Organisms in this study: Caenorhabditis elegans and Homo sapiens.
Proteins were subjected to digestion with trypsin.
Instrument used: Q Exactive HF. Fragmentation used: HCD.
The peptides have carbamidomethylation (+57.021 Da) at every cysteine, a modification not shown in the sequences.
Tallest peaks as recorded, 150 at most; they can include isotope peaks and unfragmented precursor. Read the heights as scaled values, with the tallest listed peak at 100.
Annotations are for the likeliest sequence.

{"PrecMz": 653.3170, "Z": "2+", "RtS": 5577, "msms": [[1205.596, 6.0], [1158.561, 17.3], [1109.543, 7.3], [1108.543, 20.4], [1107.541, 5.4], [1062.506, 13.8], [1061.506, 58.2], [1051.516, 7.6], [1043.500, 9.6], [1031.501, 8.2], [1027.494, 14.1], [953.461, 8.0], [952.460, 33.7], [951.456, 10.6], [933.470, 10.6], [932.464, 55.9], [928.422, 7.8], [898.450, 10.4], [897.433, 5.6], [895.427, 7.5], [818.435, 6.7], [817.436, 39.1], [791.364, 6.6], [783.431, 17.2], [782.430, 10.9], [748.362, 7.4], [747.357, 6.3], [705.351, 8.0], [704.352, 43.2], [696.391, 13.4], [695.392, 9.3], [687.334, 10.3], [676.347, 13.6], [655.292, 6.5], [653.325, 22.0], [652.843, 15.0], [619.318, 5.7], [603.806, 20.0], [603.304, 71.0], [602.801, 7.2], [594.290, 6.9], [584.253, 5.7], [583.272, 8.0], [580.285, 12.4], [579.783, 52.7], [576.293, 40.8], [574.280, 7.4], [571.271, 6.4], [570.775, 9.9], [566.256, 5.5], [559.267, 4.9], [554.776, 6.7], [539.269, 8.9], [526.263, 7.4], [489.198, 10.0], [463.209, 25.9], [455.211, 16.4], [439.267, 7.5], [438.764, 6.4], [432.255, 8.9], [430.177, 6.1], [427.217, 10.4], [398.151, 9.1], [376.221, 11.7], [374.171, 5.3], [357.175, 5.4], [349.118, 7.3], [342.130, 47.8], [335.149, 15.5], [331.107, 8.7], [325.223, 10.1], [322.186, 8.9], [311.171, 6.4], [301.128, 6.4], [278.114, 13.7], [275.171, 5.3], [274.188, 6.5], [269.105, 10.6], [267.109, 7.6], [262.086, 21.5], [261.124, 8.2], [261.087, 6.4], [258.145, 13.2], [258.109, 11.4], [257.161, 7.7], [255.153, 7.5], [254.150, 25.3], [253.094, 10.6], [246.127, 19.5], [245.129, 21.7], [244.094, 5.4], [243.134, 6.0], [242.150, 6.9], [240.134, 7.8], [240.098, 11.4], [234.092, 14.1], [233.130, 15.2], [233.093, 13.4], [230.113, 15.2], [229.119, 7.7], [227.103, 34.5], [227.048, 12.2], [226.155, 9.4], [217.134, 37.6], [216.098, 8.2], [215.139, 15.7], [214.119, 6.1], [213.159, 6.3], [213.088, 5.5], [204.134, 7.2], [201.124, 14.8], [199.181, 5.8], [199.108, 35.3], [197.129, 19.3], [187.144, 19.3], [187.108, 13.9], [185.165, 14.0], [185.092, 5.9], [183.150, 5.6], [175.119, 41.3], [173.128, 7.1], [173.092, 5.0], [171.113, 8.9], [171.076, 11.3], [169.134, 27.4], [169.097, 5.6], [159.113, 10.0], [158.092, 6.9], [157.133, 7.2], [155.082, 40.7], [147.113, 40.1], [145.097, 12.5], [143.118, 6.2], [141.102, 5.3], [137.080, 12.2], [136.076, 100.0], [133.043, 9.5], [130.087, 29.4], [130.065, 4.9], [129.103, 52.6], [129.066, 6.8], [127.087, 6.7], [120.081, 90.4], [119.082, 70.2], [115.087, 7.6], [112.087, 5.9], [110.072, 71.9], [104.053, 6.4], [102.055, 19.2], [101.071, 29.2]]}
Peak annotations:
120.081  immonium F
1061.506  y8
932.464  y7
579.783  y9(2+)
342.130  PED internal
704.352  y5
175.119  y1
576.293  y4
817.436  y6
217.134  a2
101.071  immonium Q
463.209  y3
245.129  b2
102.055  immonium E
1158.561  y9
455.211  PEDL internal
335.149  y2
1062.506  y8 iso1
580.285  y9(2+) iso1
933.470  y7 iso1
489.198  b4
570.775  y9-18(2+)
1043.500  y8-18
133.043  immonium C(cam)
705.351  y5 iso1
583.272  PEDLQ internal
158.092  y1-17
818.435  y6 iso1
112.087  immonium R-17
357.175  DLQ internal
374.171  b3
559.267  y4-17
Call: FPEDLQLQCR
Match confidence: 0.99
Elemental formula: C56H88N16O18S; Theoretical neutral mass: 1304.6183 Da; Error: +0.9 ppm; Matched intensity: 32%; Cleavages seen: 9 of 9; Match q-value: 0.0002; Source protein: Signal recognition particle subunit SRP72 (srpa-72, P91240); Protein positions: 459-468; Organism: Caenorhabditis elegans; Precursor neutral mass: 1304.619 Da